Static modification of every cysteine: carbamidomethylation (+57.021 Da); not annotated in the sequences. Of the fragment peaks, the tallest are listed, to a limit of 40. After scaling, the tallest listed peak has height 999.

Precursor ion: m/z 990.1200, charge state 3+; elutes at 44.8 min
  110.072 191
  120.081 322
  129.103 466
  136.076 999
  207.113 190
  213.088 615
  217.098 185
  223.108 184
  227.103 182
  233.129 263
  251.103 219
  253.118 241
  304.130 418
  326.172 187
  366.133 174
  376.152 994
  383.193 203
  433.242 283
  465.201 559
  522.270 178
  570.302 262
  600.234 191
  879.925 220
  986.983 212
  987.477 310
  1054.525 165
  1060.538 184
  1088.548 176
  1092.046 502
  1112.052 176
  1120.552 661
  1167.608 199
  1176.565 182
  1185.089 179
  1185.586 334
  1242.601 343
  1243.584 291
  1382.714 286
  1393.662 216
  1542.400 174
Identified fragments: 433.242 [y4] | 570.302 [y5] | 1054.525 [y9] | 1167.608 [y10] | 1382.714 [y12] | 879.925 [y16(2+)] | 986.983 [y18(2+)] | 1092.046 [y20(2+)] | 1120.552 [y21(2+)] | 1185.089 [y22(2+)] | 1242.601 [y23(2+)] | 600.234 [b5] | 129.103 [y1-H2O] | 1112.052 [y21-NH3(2+)] | 1176.565 [y22-NH3(2+)] | 217.098 [b2-H2O] | 304.130 [b3-H2O] | 207.113 [a2] | 223.108 [int. SY-CO] | 251.103 [int. SY] | 326.172 [int. PLD] | 366.133 [int. SYD] | 383.193 [int. GPLD] | 110.072 [imm H] | 120.081 [imm F] | 136.076 [imm Y] | 987.477 [y18(2+) 13C] | 1185.586 [y22(2+) 13C]
Best hit: FSSYDEGPLDVSM[Oxidation]AATNLENQLHSAQK
Reliability: 0.90
Calculated monoisotopic mass: 2967.3556 Da; Matched intensity: 67%; Bond coverage: 11 of 26; Protein match: Coiled-coil domain-containing protein 92 (CCDC92, Q53HC0); Location: 6-32; Measured neutral mass: 2967.338 Da

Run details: The analysed material came from Homo sapiens. Fragmentation was carried out by HCD.